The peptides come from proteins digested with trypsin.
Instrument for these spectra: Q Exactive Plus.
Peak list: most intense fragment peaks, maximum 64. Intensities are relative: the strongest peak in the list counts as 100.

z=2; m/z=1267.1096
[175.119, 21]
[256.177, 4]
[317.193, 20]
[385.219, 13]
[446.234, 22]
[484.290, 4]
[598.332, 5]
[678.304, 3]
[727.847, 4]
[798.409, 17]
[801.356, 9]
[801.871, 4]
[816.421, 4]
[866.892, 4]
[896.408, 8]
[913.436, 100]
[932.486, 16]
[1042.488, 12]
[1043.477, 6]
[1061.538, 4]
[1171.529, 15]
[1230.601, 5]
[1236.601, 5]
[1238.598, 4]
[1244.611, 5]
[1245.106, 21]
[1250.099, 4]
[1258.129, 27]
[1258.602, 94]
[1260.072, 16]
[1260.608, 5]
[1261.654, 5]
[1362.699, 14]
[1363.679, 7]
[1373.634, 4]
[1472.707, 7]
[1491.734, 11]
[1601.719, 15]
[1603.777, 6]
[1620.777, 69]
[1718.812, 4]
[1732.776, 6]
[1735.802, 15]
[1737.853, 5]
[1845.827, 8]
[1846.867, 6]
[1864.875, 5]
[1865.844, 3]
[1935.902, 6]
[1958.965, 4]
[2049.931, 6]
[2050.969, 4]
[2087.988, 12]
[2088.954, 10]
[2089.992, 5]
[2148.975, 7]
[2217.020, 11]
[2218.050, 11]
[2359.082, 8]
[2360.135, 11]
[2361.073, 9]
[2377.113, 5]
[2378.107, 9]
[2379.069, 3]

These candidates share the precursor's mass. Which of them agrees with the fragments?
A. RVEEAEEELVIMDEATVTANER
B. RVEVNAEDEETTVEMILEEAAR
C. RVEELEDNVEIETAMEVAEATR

B
The counts of b and y ions that match are 6 for A, 34 for B and 6 for C.

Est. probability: 99%
Fragment ions: 175.119: y1, 317.193: y3, 446.234: y4, 932.486: y8, 1061.538: y9, 1261.654: y11, 1362.699: y12, 1491.734: y13, 1620.777: y14, 1735.802: y15, 1864.875: y16, 1935.902: y17, 2049.931: y18, 2148.975: y19, 2377.113: y21, 256.177: b2, 385.219: b3, 484.290: b4, 598.332: b5, 798.409: b7, 913.436: b8, 1042.488: b9, 1171.529: b10, 1373.634: b12, 1472.707: b13, 1601.719: b14, 801.356: b14++, 1732.776: b15, 866.892: b15++, 1845.827: b16, 1958.965: b17, 2087.988: b18, 2217.020: b19, 2359.082: b21, 1244.611: y11-NH3, 1603.777: y14-NH3, 1718.812: y15-NH3, 1846.867: y16-H2O, 896.408: b8-NH3, 678.304: b12-H2O++, 727.847: b13-H2O++, 1258.602: precursor-NH3++, 2378.107: y21 isotope